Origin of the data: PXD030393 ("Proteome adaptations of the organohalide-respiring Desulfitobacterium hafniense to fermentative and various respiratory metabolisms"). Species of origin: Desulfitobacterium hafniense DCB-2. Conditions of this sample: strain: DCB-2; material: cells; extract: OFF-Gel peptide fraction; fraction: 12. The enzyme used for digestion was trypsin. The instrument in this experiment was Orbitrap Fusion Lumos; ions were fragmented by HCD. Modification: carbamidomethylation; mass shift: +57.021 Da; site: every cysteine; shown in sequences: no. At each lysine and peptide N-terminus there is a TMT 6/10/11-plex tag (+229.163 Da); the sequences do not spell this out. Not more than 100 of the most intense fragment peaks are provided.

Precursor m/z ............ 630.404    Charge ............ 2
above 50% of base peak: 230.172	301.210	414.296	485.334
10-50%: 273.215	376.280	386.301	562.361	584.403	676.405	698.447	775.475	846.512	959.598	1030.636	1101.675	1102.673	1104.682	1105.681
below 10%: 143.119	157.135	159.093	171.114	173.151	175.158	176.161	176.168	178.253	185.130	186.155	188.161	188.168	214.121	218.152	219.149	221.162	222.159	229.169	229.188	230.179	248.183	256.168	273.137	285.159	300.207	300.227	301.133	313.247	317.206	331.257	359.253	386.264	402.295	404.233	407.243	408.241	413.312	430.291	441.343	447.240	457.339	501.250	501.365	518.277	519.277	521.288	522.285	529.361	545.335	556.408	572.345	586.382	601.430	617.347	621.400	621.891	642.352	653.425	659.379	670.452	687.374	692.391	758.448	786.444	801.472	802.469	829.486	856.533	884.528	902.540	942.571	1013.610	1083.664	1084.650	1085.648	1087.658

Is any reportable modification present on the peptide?
Modifications to report: none.

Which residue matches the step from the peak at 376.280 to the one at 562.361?
The gap comes to 186.081. The residue that fits is tryptophan (W), residue mass 186.079.

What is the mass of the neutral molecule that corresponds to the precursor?
1258.793 Da = 2 × (m/z − 1.00728).

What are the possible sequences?
AIAVNWK
Posterior probability: 99%

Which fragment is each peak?
- internal AV-28, 143.12
- internal IA-28, 157.14
- imm(W), 159.09
- internal AV, 171.11
- internal IA, 185.13
- internal VN, 214.12
- intact tag, 230.17
- internal NW-28, 273.14
- a1, 273.22
- internal AVN, 285.16
- internal NW, 301.13
- b1, 301.21
- y1-17, 359.25
- y1, 376.28
- a2, 386.30
- b2, 414.30
- a3, 457.34
- b3, 485.33
- y2-17, 545.34
- a4, 556.41
- y2, 562.36
- b4, 584.40
- p-18^2+, 621.40
- p-17^2+, 621.89
- y3-17, 659.38
- a5, 670.45
- y3, 676.41
- b5, 698.45
- y4-17, 758.45
- y4, 775.48
- y5-17, 829.49
- y5, 846.51
- a6, 856.53
- b6, 884.53
- y6-17, 942.57
- y6, 959.60

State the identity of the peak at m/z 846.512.
It is y5 at m/z 846.512: the last 5 residues (AVNWK), charge 1+.

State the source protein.
4Fe-4S ferredoxin iron-sulfur binding domain protein (Dhaf_4103, B8FTM0), residues 237 to 243.

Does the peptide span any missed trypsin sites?
None.